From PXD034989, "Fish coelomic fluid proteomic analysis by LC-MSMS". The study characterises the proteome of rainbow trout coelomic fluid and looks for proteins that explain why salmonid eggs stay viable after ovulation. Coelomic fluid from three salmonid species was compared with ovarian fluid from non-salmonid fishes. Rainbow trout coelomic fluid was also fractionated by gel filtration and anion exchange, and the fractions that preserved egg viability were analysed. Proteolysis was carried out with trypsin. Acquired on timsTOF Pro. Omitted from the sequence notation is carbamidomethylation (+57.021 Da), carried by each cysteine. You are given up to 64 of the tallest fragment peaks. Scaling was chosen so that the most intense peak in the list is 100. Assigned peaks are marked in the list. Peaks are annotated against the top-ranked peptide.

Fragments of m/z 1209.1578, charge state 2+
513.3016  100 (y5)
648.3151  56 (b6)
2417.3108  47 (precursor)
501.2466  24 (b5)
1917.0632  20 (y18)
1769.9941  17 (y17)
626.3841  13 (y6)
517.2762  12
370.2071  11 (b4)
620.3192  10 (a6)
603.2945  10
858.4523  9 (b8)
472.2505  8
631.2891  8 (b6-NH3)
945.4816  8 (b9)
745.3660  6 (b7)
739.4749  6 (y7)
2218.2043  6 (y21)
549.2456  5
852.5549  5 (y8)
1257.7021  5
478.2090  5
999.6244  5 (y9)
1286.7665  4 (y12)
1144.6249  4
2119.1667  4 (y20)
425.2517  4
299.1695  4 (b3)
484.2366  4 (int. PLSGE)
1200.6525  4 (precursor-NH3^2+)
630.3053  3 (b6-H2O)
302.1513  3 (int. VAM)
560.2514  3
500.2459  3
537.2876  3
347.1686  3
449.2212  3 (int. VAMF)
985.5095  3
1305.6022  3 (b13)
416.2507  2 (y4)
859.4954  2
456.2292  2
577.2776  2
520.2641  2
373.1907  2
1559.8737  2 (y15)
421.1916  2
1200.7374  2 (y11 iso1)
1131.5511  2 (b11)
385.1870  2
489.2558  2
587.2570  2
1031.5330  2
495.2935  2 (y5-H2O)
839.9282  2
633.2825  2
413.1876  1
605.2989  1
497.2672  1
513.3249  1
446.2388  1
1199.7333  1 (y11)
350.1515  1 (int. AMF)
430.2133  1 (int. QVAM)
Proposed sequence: AQVAMFPLSGESSLFILLPPTAK (confidence 0.99)
PTMs: none; Elemental formula: C113H181N25O31S; Matched intensity: 80%; Backbone bonds with an ion: 17 of 22; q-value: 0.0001; Residues whose order the peaks leave open: A1-Q2, G10-E11, P20-K23